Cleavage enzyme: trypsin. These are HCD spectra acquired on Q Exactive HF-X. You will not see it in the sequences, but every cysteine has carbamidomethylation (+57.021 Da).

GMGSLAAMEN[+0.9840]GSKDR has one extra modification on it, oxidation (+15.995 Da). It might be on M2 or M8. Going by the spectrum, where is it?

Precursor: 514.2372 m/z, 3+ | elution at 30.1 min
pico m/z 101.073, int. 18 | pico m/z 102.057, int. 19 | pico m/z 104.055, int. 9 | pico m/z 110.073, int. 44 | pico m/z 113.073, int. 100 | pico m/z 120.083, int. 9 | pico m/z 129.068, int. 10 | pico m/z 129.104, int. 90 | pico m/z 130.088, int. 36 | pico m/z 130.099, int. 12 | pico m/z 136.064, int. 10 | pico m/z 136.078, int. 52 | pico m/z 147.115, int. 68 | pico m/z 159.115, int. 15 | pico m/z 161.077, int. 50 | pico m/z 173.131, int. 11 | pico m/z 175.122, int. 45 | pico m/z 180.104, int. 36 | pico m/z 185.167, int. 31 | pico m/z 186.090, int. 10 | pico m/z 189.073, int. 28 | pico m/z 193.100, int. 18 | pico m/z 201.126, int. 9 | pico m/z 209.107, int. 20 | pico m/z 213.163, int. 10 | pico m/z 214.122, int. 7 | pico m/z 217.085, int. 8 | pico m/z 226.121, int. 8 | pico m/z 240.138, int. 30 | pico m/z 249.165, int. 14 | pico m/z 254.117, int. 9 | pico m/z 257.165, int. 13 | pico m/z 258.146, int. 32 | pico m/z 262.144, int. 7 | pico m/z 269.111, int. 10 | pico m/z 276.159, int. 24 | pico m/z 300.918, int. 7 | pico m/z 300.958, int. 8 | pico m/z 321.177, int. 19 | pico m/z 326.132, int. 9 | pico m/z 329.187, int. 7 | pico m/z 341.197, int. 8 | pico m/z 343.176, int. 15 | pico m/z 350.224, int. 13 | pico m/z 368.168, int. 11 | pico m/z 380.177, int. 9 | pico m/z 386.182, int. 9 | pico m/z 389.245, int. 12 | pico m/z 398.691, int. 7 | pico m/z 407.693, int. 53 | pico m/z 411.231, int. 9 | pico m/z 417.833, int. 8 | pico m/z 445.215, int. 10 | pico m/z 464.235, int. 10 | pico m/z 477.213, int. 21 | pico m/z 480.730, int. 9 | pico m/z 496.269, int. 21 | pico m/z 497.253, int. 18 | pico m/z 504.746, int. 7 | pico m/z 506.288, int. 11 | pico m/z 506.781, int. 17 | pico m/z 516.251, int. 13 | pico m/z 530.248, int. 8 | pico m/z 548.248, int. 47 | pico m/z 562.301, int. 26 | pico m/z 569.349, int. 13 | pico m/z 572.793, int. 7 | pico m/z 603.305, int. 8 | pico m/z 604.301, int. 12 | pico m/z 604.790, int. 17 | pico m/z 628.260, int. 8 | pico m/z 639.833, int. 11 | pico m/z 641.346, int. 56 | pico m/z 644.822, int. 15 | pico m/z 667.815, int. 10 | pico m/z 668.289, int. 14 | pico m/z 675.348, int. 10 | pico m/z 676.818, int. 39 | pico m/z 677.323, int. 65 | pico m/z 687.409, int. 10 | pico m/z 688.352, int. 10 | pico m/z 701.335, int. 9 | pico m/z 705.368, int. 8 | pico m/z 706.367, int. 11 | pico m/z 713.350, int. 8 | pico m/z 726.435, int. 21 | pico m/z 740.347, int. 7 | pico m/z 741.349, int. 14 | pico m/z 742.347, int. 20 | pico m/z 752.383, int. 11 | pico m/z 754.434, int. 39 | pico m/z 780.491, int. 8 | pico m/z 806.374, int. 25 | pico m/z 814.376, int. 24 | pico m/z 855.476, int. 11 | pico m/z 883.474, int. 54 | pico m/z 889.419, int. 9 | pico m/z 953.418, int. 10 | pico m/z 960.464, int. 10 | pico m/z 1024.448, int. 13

ion(s): b2 at 189.073, y10++ at 548.248 and y13++ at 676.818 | fits: M8 | does not fit: M2. Assigned site M8: GMGSLAAM[+15.9949]EN[+0.9840]GSKDR.

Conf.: 99%
Annotation:
  102.057 immonium E
  104.055 immonium M
  161.077 a2
  175.122 y1
  189.073 b2
  240.138 internal-GSL-H2O
  258.146 internal-GSL
  329.187 internal-GSLA
  477.213 y8++
  516.251 y10-CH4SO++
  548.248 y10++
  562.301 y5
  572.793 y11-CH4SO++
  604.790 y11++
  644.822 y13-CH4SO++
  667.815 y13-H2O++
  676.818 y13++
  677.323 y6
  806.374 y7
  953.418 y8
  1024.448 y9